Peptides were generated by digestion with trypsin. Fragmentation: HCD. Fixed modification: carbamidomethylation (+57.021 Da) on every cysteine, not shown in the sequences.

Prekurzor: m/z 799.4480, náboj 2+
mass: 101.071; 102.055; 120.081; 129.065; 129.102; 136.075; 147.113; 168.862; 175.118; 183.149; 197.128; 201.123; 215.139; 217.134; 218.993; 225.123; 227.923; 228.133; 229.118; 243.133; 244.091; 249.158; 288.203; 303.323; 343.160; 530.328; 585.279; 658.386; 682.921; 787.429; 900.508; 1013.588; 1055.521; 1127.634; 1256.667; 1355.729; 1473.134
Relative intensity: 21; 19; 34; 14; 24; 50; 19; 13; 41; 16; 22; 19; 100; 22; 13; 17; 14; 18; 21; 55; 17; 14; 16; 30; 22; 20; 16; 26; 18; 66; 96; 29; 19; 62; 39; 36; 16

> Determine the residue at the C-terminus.
Arginine [R].

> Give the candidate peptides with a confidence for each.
{"EIVENLLEQEILR": 0.99}

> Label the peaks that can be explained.
101.07: imm(Q)
102.06: a1
175.12: y1
201.12: internal VE-CO
215.14: a2
225.12: b2-H2O
228.13: internal NL
229.12: internal VE
243.13: b2
244.09: internal EN
288.20: y2
343.16: internal VEN
530.33: y4
585.28: b5
658.39: y5
787.43: y6
900.51: y7
1013.59: y8
1127.63: y9
1256.67: y10
1355.73: y11